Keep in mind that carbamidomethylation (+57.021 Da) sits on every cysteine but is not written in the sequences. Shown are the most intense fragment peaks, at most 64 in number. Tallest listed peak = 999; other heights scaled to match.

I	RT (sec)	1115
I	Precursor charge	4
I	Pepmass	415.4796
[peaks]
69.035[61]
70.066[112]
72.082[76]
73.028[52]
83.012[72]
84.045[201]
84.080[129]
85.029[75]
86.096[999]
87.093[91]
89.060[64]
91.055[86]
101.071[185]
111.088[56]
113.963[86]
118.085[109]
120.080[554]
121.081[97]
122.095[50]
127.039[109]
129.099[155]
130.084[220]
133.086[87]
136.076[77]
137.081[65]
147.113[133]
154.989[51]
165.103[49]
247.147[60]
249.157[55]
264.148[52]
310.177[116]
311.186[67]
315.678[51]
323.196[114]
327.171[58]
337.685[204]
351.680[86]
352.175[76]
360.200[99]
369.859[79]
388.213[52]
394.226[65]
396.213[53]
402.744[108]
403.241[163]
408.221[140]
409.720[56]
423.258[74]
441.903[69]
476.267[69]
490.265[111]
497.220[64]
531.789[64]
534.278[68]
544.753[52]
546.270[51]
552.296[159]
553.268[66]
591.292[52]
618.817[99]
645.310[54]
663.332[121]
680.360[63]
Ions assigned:
147.113 y1 +K
310.177 y2 +Y
423.258 y3 +I
552.296 y4 +E
680.360 y5 +Q
360.200 b6^2
490.265 b8^2 +IF
618.817 b10^2 +QE
130.084 y1-NH3
663.332 y5-NH3
351.680 b6-NH3^2
408.221 b7-NH3^2
70.066 imm P
84.045 imm E-H2O
84.080 imm K-NH3
86.096 imm L/I
101.071 imm Q
120.080 imm F
136.076 imm Y
Shortlist: {"KHEPINIFQEIYK": "almost certain, 99%"}
Chemical formula: C78H119N19O21
Precursor mass error: +3.9 ppm
Explained intensity: 52%
Protein: Alpha-S2-casein (CSN1S2, A0A6H0DV18)
Location: 16-28
Cleavage: one end was not made by the enzyme

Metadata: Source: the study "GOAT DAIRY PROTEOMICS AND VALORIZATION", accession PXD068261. Sample organism: Capra hircus. Protease for the digest: trypsin.